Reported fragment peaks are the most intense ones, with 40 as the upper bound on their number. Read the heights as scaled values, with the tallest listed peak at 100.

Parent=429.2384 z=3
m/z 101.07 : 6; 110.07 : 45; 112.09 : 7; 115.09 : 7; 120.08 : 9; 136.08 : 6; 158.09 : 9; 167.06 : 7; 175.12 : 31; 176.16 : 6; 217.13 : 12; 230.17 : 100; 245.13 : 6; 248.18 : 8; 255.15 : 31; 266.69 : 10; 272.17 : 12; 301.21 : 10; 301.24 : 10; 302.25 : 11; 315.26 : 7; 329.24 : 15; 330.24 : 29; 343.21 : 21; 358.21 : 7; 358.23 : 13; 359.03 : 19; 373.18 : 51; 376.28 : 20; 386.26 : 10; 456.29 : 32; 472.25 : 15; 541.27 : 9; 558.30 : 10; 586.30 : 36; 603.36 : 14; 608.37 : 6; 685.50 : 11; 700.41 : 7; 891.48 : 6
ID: RTDVNPFLAPR [99%]
Modified residues: none
Formula: C57H92N18O16
Calculated mass: 1284.6939 Da
Error: -0.4 ppm
Share of listed intensity explained: 43%
Bond coverage: 8 of 10
Measured neutral mass: 1284.693 Da
Order taken from the database: R1-D3
Peak annotations: 112.09 [R-NH3 immonium] | 120.08 [F immonium] | 158.09 [y1-NH3] | 175.12 [y1] | 255.15 [y2-NH3] | 272.17 [y2] | 343.21 [y3] | 358.21 [internal PFL] | 373.18 [b3] | 456.29 [y4] | 472.25 [b4] | 558.30 [a5] | 586.30 [b5] | 603.36 [y5] | 700.41 [y6]

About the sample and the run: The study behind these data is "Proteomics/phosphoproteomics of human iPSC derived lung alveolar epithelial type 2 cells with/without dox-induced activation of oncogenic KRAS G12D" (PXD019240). Organism: Homo sapiens. Experimental condition: strain: iPSC line with NKX2-1 GFP and SFTPC tdTomato reporters; material: iPSC-derived alveolar epithelial type 2 cells; genotype: doxycycline-inducible KRAS G12D in AAVS1; extract: whole proteome; tmt mix: doxycycline vs vehicle. Cleaved with trypsin. Acquired on Q Exactive HF-X. Fragment m/z values are singly charged equivalents where a charge could be assigned, and as recorded otherwise.